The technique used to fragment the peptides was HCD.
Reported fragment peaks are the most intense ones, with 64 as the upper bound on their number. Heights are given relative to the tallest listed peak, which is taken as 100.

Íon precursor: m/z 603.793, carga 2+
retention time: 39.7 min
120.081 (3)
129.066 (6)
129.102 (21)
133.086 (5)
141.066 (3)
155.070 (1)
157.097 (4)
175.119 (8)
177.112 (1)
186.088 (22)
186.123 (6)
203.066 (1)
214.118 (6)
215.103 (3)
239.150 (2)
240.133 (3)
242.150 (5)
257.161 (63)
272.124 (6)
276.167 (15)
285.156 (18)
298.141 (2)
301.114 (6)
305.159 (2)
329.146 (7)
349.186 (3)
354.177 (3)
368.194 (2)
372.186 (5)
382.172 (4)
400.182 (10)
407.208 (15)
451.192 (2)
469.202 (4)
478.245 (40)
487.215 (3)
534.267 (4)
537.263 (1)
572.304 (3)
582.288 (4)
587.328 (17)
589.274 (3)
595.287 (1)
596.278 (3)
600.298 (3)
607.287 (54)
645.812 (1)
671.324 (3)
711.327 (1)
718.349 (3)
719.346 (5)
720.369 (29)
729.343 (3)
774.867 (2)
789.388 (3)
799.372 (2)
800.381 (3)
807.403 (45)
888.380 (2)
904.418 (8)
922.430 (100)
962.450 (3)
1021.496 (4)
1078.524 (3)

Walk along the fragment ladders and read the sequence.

Charge 2+ and m/z 603.793 put the neutral mass of the precursor at 1205.571 Da.

In the y series, reading runs from the C-terminus and begins at water plus a proton (19.018):
y1 175.119: +156.101 = R
y2 276.167: +101.048 = T
y3 407.208: +131.041 = M
y4 478.245: +71.037 = A
y5 607.287: +129.042 = E
y6 720.369: +113.082 = L/I
y7 807.403: +87.034 = S
y8 922.430: +115.027 = D
y9 1021.496: +99.066 = V
y10 1078.524: +57.028 = G
Going from the last y ion to the whole peptide (MH+): 128.05 = tentatively Q, or A + G, order unknown

Series: b; read from: N-terminus; start: a proton (1.007):
b? 129.066: +128.059 = tentatively Q, or A + G, order unknown
b? 186.088: +57.022 = G
b? 285.156: +99.068 = V
b? 400.182: +115.026 = D
b? 487.215: +87.033 = S
b? 600.298: +113.083 = L/I
b? 729.343: +129.045 = E
b? 800.381: +71.038 = A
The last b ion falls 388.19 short of MH+ minus water, which corresponds to a gap that this step does not resolve

Sequence with mass gaps: [gap 128.059]GVDSLEAMTR. L stands for leucine or isoleucine, which have the same mass.

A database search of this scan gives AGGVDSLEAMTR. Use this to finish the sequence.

AG accounts for the 128.059 gap (calc. 128.059).
Peptide mass: 1205.571 Da (calculated).

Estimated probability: 0.99
Marked peaks: 175.119 (y1+) | 276.167 (y2+) | 407.208 (y3+) | 478.245 (y4+) | 607.287 (y5+) | 720.369 (y6+) | 807.403 (y7+) | 922.430 (y8+) | 1021.496 (y9+) | 1078.524 (y10+) | 129.066 (b2+) | 186.088 (b3+) | 285.156 (b4+) | 400.182 (b5+) | 487.215 (b6+) | 600.298 (b7+) | 729.343 (b8+) | 800.381 (b9+) | 589.274 (y5-H2O+) | 789.388 (y7-H2O+) | 904.418 (y8-H2O+) | 382.172 (b5-H2O+) | 469.202 (b6-H2O+) | 582.288 (b7-H2O+) | 711.327 (b8-H2O+) | 257.161 (a4+) | 372.186 (a5+) | 572.304 (a7+) | 129.102 (internal-GV-CO) | 157.097 (internal-GV) | 203.066 (internal-DS) | 214.118 (internal-GGV) | 215.103 (internal-VD) | 272.124 (internal-GVD) | 329.146 (internal-GGVD)